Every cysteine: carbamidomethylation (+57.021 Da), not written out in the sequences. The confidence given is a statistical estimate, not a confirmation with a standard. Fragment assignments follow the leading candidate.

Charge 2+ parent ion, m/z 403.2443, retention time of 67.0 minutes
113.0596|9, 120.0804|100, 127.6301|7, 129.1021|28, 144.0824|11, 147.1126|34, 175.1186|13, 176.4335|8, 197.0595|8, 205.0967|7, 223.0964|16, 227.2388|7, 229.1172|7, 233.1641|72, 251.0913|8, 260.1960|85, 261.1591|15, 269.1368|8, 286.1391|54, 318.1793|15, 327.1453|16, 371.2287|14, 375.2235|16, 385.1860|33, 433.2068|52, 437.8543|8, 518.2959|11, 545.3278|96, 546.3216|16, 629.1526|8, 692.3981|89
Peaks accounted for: {"120.0804": "immonium F", "129.1021": "y1-H2O+", "147.1126": "y1+", "205.0967": "FG internal", "229.1172": "LD internal", "233.1641": "a2+", "260.1960": "y2+", "261.1591": "b2+", "286.1391": "GLD internal", "318.1793": "b3+", "375.2235": "y3+", "433.2068": "FGLD internal", "545.3278": "y5+", "692.3981": "y6+"}
Putative peptide: IFGLDIK
Confidence: confident, 98%
Runners-up: nothing close
Elemental formula: C39H64N8O10 | Monoisotopic mass: 804.4745 Da | Share of listed intensity explained: 77% | Bond coverage: 6 of 6 | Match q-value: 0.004 | Precursor neutral mass: 804.474 Da | Residues whose order the peaks leave open: none

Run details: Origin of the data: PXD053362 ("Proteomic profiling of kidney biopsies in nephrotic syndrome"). The origin of the sample is Homo sapiens. Experimental condition: material: laser-microdissected kidney biopsy tissue (FFPE); clinical group: idiopathic nephrotic syndrome. Protease for the digest: trypsin. For these measurements the instrument was Orbitrap Exploris 480 and fragmentation was done by HCD.